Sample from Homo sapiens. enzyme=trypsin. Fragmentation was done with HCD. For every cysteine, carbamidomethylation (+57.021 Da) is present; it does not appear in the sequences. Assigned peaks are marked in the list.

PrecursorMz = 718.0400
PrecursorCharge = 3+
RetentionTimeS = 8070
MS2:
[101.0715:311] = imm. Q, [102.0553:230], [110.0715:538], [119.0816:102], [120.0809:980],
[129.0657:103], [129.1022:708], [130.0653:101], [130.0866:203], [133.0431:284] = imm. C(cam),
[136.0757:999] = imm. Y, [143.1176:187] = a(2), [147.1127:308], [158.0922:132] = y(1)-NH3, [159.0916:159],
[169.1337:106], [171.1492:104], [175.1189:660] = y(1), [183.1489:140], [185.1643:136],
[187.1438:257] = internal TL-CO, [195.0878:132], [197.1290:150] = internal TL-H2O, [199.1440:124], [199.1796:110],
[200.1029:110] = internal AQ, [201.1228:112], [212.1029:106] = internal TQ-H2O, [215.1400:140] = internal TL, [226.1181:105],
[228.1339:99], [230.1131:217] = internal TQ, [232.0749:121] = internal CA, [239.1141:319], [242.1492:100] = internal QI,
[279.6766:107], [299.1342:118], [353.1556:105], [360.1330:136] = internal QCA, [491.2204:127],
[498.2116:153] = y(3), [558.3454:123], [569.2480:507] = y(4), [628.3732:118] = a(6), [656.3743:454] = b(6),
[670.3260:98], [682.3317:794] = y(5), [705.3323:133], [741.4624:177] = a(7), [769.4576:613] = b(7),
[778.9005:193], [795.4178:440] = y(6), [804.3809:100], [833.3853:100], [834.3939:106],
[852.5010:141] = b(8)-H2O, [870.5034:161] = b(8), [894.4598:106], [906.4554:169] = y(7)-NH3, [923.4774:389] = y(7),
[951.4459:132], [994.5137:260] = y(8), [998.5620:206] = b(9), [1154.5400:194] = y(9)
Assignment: AVRDTLITQCAQILACYR
Reliability: secure, 99%
Also possible: -
PTMs: only the fixed ones
Theoretical neutral mass: 2151.0929 Da
Matched intensity: 57%
Measured neutral mass: 2151.098 Da